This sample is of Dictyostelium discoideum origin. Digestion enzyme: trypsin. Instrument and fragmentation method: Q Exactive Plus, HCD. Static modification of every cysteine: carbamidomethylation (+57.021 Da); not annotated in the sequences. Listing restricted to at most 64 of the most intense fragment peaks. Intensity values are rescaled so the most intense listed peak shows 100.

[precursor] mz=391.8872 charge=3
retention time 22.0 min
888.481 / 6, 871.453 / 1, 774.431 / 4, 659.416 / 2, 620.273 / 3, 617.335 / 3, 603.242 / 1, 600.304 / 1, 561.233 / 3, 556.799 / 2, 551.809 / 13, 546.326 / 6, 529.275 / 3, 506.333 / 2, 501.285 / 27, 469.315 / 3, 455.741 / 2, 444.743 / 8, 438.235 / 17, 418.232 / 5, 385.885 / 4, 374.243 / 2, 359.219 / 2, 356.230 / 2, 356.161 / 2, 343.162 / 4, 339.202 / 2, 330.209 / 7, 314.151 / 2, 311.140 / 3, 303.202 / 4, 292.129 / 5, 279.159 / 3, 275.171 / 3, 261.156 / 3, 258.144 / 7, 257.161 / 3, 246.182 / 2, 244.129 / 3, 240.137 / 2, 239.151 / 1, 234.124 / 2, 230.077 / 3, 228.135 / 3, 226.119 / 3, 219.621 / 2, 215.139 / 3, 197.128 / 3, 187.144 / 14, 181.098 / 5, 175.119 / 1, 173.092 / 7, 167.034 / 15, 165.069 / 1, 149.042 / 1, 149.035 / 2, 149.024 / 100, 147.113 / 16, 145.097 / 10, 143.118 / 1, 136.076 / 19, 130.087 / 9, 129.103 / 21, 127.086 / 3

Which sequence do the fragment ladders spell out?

At charge 3+, a precursor m/z of 391.8872 gives a neutral mass of 1172.640 Da.

From a start of water plus a proton (19.018), the y ions read from the C-terminal end:
y1 147.113: +128.095 = K
y2 246.182: +99.069 = V
y3 303.202: +57.020 = G
y4 418.232: +115.030 = D
y5 546.326: +128.094 = K
y6 659.416: +113.090 = L/I
y7 774.431: +115.015 = D
y8 888.481: +114.050 = N
Difference between MH+ and the last y ion: 285.17 = a mass that would fit V + W

b ladder from the N-terminus, baseline proton = 1.007:
b2 173.092: +172.085 = a mass that would fit A + T
b? 871.453: +698.361 = an unresolved gap
From the final b ion to the full peptide (MH+, water subtracted): 284.18 = a mass that would fit K + R

Given the precursor mass, the b ion at 173.092 and the y ion at 888.481 break bonds that are 113.08 apart: L/I

Putting the steps together: {172.085}LNDLKDGVK. This is not a full sequence. Mass does not tell L from I, so L stands for either.

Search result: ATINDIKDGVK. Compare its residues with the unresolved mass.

The gap of 172.085 is AT, calculated 172.085.
Whole peptide: calculated 1172.640 Da, measured 1172.640.

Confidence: 0.99
Annotated peaks: 147.113 = y1+, 246.182 = y2+, 303.202 = y3+, 418.232 = y4+, 546.326 = y5+, 659.416 = y6+, 330.209 = y6++, 774.431 = y7+, 888.481 = y8+, 444.743 = y8++, 501.285 = y9++, 551.809 = y10++, 173.092 = b2+, 871.453 = b8+, 129.103 = y1-H2O+, 130.087 = y1-NH3+, 455.741 = b9-H2O++, 145.097 = a2+, 385.885 = precursor-H2O+++, 343.162 = int. IND